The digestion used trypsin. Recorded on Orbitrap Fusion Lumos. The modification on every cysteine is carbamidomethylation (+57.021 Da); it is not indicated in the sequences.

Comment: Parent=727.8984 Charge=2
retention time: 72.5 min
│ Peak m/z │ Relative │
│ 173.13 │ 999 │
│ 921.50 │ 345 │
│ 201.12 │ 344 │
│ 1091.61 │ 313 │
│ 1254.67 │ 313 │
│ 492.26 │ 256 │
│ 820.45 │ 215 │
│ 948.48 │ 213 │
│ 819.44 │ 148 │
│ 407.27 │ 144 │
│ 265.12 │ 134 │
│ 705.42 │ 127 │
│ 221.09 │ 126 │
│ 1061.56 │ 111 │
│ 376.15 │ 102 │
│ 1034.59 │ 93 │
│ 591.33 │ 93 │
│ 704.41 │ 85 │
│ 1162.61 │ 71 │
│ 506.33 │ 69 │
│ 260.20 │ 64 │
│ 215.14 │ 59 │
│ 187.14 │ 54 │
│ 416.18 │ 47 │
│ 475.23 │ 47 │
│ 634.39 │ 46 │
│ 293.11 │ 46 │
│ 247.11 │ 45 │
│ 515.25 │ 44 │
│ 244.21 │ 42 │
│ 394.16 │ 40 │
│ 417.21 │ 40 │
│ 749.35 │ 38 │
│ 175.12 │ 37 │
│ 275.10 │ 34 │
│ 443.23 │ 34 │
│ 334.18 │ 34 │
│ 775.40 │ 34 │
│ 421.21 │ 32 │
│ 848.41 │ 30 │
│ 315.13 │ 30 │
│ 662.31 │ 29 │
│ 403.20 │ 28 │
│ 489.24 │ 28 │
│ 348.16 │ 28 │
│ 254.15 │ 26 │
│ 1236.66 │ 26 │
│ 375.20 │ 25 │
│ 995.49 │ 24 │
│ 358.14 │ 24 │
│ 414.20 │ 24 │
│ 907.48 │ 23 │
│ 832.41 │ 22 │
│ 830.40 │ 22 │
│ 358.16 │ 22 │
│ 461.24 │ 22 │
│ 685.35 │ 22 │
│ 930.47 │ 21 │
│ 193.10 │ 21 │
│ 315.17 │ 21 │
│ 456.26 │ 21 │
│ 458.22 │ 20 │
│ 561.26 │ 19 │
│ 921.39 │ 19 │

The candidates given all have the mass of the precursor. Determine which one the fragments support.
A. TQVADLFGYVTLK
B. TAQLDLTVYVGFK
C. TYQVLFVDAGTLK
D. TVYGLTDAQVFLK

TVYGLTDAQVFLK, choice D. Matched b and y ions per candidate: 5 for A, 0 for B, 2 for C and 12 for D.

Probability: 0.99
Fragment matches:
173.13,a2
187.14,internal LT-CO
193.10,internal YG-CO
201.12,b2
215.14,internal LT
221.09,internal YG
260.20,y2
315.13,internal DAQ
334.18,internal YGL
375.20,internal QVF
403.20,b4-H2O
407.27,y3
414.20,internal DAQV
416.18,internal TDAQ
421.21,b4
506.33,y4
634.39,y5
705.42,y6
820.45,y7
921.50,y8
1034.59,y9
1091.61,y10
1236.66,y11-H2O
1254.67,y11
Probable second peptide in the scan: EYTLEDIVPGYR [z=2] - y1 175.12, b2 293.11, b3 394.16, y4 492.26, y5 591.33, y6 704.41, y7 819.44, y8 948.48, y9 1061.56, y10 1162.61